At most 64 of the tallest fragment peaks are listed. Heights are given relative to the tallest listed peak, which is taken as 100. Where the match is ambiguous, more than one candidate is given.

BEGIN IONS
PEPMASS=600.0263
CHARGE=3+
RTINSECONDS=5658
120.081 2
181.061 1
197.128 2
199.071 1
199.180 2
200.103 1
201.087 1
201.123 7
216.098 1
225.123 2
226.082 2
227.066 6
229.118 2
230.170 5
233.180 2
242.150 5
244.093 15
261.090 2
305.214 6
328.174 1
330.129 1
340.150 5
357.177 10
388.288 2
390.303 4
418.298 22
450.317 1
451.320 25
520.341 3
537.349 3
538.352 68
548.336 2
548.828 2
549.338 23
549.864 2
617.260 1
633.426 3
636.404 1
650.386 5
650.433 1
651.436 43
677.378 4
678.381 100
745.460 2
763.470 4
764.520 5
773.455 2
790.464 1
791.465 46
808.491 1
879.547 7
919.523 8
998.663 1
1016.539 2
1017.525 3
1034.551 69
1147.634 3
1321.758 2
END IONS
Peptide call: [TMTpro]-IMELQDILSK[TMTpro]
Confidence: near certain, 99%
PTMs: a TMTpro tag on the N-terminus and a TMTpro tag on K10; Chemical formula: C68[13C]14H142N14[15N]4O23S; Calculated monoisotopic mass: 1797.0567 Da; Error: +0.2 ppm; Explained intensity: 89%; Bonds covered: 9 of 9; Precursor neutral mass: 1797.057 Da; Residues whose order the peaks leave open: none
Ions assigned: y1 451.32; y2 538.35; y3 651.44; y4 764.52; y5 879.55; b1 418.30; b2 549.34; b3 678.38; b4 791.47; b5 919.52; b6 1034.55; b7 1147.63; y2-H2O 520.34; y3-H2O 633.43; b4-H2O 773.46; b6-H2O 1016.54; b6-NH3 1017.53; a1 390.30; a3 650.39; a4 763.47; internal-LS 201.12; internal-QD-CO 216.10; internal-DI 229.12; internal-LQ 242.15; internal-QD 244.09; internal-ME 261.09; internal-LQD 357.18; whole tag 305.21

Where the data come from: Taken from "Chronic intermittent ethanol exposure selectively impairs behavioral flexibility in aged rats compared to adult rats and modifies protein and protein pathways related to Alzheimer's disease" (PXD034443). Species sampled: Rattus norvegicus. Sample conditions: material: hippocampus; time: young adult (8 weeks old at start); tmt mix: ethanol gavage and water gavage rats; fraction: 13. The peptides result from digestion with trypsin. The mass spectrometer was Q Exactive HF.